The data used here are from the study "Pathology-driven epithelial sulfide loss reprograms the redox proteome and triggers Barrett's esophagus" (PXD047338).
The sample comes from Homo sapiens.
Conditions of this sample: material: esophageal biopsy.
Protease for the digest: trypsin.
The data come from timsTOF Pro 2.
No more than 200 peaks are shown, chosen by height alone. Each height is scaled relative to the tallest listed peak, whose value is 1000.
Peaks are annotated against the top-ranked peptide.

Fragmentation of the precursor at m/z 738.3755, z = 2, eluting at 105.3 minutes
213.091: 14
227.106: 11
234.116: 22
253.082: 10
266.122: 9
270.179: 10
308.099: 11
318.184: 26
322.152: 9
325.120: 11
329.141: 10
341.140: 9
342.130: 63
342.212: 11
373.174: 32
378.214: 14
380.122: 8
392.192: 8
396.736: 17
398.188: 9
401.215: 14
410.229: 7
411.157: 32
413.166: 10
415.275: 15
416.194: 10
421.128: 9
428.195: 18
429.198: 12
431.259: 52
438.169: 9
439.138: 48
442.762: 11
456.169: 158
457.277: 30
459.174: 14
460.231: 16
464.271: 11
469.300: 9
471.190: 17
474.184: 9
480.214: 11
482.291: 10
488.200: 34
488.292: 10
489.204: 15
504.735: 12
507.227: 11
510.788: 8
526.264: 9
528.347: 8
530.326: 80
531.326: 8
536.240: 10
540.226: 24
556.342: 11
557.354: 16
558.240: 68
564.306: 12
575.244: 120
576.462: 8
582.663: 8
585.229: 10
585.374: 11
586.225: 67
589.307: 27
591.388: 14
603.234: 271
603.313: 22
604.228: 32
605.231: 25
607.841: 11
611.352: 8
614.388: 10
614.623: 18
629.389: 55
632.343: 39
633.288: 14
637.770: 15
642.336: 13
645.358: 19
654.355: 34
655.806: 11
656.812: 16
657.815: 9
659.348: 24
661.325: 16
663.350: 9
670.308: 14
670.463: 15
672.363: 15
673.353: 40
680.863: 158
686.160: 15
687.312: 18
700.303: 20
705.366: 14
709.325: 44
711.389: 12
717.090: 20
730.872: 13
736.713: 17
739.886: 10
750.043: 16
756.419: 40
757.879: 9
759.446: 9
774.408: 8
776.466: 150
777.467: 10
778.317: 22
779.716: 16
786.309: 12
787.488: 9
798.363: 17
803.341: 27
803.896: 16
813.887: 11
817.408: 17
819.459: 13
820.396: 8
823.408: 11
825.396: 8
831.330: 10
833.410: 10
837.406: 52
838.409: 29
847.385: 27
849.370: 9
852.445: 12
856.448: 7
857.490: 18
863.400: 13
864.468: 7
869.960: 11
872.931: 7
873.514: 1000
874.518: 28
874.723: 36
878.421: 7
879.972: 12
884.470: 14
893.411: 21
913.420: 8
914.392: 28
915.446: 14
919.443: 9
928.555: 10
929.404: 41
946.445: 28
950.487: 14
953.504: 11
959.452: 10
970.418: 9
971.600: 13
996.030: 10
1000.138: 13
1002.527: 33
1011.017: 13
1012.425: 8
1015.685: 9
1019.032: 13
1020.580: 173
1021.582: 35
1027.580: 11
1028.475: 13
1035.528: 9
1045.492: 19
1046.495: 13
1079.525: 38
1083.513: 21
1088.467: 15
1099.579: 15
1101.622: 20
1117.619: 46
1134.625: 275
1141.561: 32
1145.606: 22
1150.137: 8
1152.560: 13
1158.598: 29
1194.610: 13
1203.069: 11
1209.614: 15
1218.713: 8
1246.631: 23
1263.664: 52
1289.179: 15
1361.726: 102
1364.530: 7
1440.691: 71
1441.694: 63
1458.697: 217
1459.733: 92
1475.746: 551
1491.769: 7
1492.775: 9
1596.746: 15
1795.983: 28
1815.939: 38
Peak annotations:
mz,ion
873.514,y8+
1475.746,p+
1134.625,y10+
603.234,b5+
1020.580,y9+
456.169,b4+
680.863,y12++
776.466,y7+
575.244,a5+
530.326,y5+
586.225,b5-NH3+
342.130,b3+
629.389,y6+
1263.664,y11+
431.259,y4+
439.138,b4-NH3+
1117.619,y10-NH3+
929.404,b8-NH3+
632.343,y11++
1021.582,y9+ isotope
1141.561,b10-NH3+
1158.598,b10+
874.518,y8+ isotope
946.445,b8+
1246.631,y11-NH3+
700.303,b6+
1045.492,b9+
672.363,y12-NH3++
213.091,b2+
1046.495,b9+ isotope
1028.475,b9-NH3+
585.229,b5-H2O+
777.467,y7+ isotope
270.179,int VLG
759.446,y7-NH3+
510.788,y9++
531.326,y5+ isotope
392.192,int FPF
Interpretation: DPENFPFVVLGNK [confident]
Calculated monoisotopic mass: 1474.7456 Da; Precursor mass error: -6.2 ppm; Share of listed intensity explained: 55%; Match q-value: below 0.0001; Order not fixed by the main ion series: G11-K13